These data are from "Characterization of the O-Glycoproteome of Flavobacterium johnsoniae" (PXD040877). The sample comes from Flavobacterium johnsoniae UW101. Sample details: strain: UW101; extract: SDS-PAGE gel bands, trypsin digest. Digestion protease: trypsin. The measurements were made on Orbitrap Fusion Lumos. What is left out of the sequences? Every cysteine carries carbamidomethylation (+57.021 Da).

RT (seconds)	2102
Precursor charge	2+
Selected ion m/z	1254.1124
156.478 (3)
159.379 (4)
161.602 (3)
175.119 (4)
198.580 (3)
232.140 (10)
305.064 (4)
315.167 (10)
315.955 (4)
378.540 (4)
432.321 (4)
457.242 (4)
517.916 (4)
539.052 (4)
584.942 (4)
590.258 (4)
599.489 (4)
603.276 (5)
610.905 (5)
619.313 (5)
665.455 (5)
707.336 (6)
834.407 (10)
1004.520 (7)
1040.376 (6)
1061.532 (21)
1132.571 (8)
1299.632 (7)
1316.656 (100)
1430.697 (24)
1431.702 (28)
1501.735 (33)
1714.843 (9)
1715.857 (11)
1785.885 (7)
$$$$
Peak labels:
y(1) 175.119
y(2) 232.140
y(6) 619.313
y(8) 834.407
y(10) 1004.520
y(11) 1061.532
y(12) 1132.571
y(14) 1316.656
y(15) 1430.697
y(16) 1501.735
y(18) 1714.843
y(19) 1785.885
y(14)-NH3 1299.632
y(15)-NH3++ 707.336
b(6)-H2O 603.276
y(15) 13C 1431.702
y(18) 13C 1715.857
Top candidate: DAIGTYTANVANPSAGGINTSSNVGR (fairly confident, 90%)
Modifications: none
Bonds covered: 12 of 25
Neutral mass: 2506.210 Da
Order not shown by the fragments: D1-T7, N9-V10, P13-S14, G17-I18, N19-T20, S21-V24